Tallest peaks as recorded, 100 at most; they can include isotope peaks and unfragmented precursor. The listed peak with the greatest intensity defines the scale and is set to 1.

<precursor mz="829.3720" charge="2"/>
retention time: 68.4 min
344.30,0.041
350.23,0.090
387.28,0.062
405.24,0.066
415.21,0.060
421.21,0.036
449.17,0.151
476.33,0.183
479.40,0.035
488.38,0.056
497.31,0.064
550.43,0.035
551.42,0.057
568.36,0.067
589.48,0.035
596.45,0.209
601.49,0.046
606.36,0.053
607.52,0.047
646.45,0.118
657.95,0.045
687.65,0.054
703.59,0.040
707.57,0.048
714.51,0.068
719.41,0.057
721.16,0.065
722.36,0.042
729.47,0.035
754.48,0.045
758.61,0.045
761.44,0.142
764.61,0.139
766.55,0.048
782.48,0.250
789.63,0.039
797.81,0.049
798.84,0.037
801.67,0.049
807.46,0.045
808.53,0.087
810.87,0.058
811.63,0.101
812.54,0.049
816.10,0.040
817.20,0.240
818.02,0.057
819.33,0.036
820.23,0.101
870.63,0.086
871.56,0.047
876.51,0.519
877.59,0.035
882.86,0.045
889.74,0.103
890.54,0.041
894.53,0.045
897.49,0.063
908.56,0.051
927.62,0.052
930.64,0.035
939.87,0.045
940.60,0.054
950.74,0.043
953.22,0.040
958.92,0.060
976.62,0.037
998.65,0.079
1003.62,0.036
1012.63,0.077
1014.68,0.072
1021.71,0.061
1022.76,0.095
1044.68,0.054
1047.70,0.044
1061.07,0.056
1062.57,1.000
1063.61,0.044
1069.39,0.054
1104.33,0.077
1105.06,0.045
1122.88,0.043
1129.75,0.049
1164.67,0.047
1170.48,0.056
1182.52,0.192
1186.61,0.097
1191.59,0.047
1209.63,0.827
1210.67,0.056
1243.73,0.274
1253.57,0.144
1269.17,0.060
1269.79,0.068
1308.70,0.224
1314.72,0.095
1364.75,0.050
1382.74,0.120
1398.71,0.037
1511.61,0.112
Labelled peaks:
m/z 350.23: b3
m/z 387.28: y3-H2O
m/z 405.24: y3
m/z 421.21: a4
m/z 449.17: b4
m/z 476.33: y4
m/z 568.36: a5
m/z 589.48: y5
m/z 596.45: b5
m/z 646.45: y6
m/z 754.48: a6
m/z 761.44: y7
m/z 782.48: b6
m/z 820.23: prec-H2O++
m/z 876.51: y8
m/z 877.59: y8 isotope
m/z 897.49: b7
m/z 1012.63: b8
m/z 1062.57: y9
m/z 1063.61: y9 isotope
m/z 1164.67: b10-H2O
m/z 1182.52: b10
m/z 1191.59: y10-H2O
m/z 1209.63: y10
m/z 1210.67: y10 isotope
m/z 1253.57: b11
m/z 1308.70: y11
m/z 1364.75: b12-H2O
m/z 1382.74: b12
m/z 1511.61: b13
Candidates:
  GYEVFWDDGIAEEK [very strong]
Elemental formula: C76H104N16O26
Theoretical neutral mass: 1656.7308 Da
Error: -0.8 ppm
From protein: Radical SAM superfamily enzyme YgiQ, UPF0313 family (SAMN02745229_01317, A0A1M5XTU6)
Residues the ladder does not order: G1-E3

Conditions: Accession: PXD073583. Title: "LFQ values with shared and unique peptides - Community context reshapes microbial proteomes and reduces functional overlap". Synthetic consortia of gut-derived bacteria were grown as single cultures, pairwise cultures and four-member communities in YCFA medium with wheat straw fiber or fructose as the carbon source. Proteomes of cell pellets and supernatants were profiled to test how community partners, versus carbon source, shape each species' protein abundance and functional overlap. Conditions of this sample: medium: YCFA medium. The digesting enzyme was trypsin. The experiment used CID for fragmentation. Fragment tolerance: 0.5 m/z.